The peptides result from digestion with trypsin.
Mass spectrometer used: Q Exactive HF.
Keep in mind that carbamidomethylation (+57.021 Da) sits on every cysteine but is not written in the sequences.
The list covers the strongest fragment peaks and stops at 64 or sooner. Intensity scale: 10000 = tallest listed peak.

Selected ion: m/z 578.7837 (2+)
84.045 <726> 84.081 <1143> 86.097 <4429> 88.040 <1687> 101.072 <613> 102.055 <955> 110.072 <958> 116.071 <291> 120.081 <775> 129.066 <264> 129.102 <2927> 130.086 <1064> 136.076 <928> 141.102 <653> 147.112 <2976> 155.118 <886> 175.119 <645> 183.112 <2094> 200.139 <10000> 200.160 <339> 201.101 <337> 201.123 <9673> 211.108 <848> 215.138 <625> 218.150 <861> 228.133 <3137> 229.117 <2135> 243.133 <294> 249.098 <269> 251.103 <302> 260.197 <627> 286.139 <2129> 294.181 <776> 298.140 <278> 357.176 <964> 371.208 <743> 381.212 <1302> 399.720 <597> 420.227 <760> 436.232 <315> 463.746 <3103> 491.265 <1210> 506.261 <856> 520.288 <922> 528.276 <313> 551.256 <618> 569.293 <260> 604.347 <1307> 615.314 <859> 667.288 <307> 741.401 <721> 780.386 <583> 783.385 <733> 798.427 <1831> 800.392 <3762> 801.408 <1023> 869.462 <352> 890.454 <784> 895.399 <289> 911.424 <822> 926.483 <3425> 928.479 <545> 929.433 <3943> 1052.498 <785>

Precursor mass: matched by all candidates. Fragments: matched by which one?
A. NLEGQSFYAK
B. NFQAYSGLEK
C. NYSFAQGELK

Option A: NLEGQSFYAK. The counts of b and y ions that match are 9 for A, 1 for B and 2 for C.

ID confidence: 99%
What each peak is: 200.139 = a2 | 201.123 = y2-NH3 | 86.097 = immonium L/I | 929.433 = y8 | 800.392 = y7 | 228.133 = b2 | 147.112 = y1 | 129.102 = y1-H2O | 381.212 = y3 | 84.081 = immonium K-NH3 | 130.086 = y1-NH3 | 357.176 = b3 | 102.055 = immonium E | 136.076 = immonium Y | 218.150 = y2 | 615.314 = y5 | 211.108 = b2-NH3 | 911.424 = y8-H2O | 120.081 = immonium F | 84.045 = immonium E-H2O | 215.138 = internal LE-CO | 101.072 = immonium Q | 528.276 = y4 | 243.133 = internal LE
Further peaks fit a co-eluting peptide: DIGAGHLACIK (2+, m/z 577.80): 229.117 = b2 | 260.197 = y2 | 286.139 = b3 | 420.227 = y3 | 491.265 = y4 | 551.256 = b6 | 604.347 = y5 | 741.401 = y6 | 798.427 = y7 | 869.462 = y8 | 926.483 = y9